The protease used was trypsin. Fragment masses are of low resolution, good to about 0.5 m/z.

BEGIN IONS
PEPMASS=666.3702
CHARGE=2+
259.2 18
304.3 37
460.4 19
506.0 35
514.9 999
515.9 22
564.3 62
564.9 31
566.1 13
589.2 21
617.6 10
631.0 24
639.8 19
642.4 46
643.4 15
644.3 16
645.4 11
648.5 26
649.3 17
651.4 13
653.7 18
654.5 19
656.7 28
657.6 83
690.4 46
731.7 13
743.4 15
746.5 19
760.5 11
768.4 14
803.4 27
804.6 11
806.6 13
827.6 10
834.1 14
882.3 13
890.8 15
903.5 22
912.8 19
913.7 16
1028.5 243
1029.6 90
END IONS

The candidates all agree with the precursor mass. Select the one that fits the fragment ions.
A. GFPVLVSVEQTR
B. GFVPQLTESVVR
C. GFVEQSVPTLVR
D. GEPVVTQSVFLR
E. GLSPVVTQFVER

Answer B: GFVPQLTESVVR. For the b and y ions, the match counts are 2 for A, 10 for B, 5 for C, 0 for D and 3 for E.

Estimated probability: 99%
Identified fragments: [(304.3, "b3"), (506.0, "y9-H2O^2+"), (514.9, "y9^2+"), (564.3, "y10^2+"), (589.2, "y5"), (642.4, "b6"), (643.4, "b6 isotope"), (657.6, "precursor-H2O^2+"), (690.4, "y6"), (803.4, "y7"), (804.6, "y7 isotope"), (1028.5, "y9"), (1029.6, "y9 isotope")]